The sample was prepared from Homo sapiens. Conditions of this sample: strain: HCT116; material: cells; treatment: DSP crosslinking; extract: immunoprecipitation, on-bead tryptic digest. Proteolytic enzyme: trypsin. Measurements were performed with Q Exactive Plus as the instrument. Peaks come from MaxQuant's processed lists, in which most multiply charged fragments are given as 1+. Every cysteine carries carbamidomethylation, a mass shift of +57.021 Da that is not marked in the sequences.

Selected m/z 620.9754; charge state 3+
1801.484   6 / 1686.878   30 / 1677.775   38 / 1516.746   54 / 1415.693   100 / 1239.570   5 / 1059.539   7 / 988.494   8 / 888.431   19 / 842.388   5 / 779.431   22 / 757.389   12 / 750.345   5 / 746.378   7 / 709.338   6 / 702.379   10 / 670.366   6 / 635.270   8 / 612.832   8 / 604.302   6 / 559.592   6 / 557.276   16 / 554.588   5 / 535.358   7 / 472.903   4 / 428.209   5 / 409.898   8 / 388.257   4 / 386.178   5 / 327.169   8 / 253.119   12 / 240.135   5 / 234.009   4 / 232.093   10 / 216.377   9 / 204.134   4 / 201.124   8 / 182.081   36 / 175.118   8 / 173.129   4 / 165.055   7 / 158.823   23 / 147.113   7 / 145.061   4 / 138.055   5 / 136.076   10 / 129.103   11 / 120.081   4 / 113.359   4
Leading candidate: SGSLTPTESIMSLGTHSR 99%
Calculated monoisotopic mass: 1859.9047 Da
From protein: Trafficking kinesin-binding protein 1 (TRAK1, Q9UPV9)
Residues: 535-552
Protein's organism: Homo sapiens
Stretches of unproven order: S1-G2, P6-I10, G14-S17
Fragment annotation: b2 = 145.061, internal-SL-CO = 173.129, y1 = 175.118, internal-SL = 201.124, b3 = 232.093, b4-H2O = 327.169, b5-H2O = 428.209, y5 = 557.276, y6 = 670.366, y7 = 757.389, b9-H2O = 842.388, y8 = 888.431, y13 = 1415.693, y14 = 1516.746